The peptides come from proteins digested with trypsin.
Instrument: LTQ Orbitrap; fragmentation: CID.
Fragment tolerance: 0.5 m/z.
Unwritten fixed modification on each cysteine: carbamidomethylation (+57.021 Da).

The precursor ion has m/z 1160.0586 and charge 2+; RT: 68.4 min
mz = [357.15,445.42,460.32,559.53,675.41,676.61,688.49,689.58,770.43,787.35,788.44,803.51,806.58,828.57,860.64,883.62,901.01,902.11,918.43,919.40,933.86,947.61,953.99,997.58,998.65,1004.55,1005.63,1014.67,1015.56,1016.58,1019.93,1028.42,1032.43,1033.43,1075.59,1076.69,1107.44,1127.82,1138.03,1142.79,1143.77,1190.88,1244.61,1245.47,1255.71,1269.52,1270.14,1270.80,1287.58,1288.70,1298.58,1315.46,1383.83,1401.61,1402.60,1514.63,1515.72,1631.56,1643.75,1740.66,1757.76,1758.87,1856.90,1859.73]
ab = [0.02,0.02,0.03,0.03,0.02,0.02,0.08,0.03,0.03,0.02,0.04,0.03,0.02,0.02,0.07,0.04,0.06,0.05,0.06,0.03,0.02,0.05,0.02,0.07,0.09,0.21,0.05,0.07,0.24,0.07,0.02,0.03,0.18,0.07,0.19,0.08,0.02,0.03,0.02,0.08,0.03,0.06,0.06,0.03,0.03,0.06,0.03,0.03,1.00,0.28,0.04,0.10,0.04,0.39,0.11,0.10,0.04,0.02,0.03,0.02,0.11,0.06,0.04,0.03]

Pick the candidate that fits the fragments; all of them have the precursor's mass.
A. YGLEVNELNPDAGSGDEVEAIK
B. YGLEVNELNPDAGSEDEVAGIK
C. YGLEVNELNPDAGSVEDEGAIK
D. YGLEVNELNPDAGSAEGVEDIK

The answer is YGLEVNELNPDAGSGDEVEAIK, option A. b and y ions that find a matching peak: 22 for A, 16 for B, 16 for C and 16 for D.

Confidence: 99%
Labelled peaks: 460.32 is y4, 559.53 is y5, 688.49 is y6, 689.58 is y6 isotope, 787.35 is b7-H2O, 788.44 is b7-NH3, 803.51 is y7, 918.43 is b8, 919.40 is b8 isotope, 947.61 is y9, 1004.55 is y10 or a9, 1014.67 is b9-H2O, 1015.56 is b9-NH3, 1016.58 is b9-NH3 isotope, 1032.43 is b9, 1033.43 is b9 isotope, 1075.59 is y11, 1076.69 is y11 isotope, 1244.61 is b11, 1245.47 is b11 isotope, 1269.52 is y13-H2O, 1287.58 is y13, 1288.70 is y13 isotope, 1298.58 is b12-NH3, 1315.46 is b12, 1401.61 is y14, 1402.60 is y14 isotope, 1514.63 is y15, 1515.72 is y15 isotope, 1631.56 is b16, 1643.75 is y16, 1757.76 is y17, 1758.87 is y17 isotope, 1856.90 is y18, 1859.73 is b18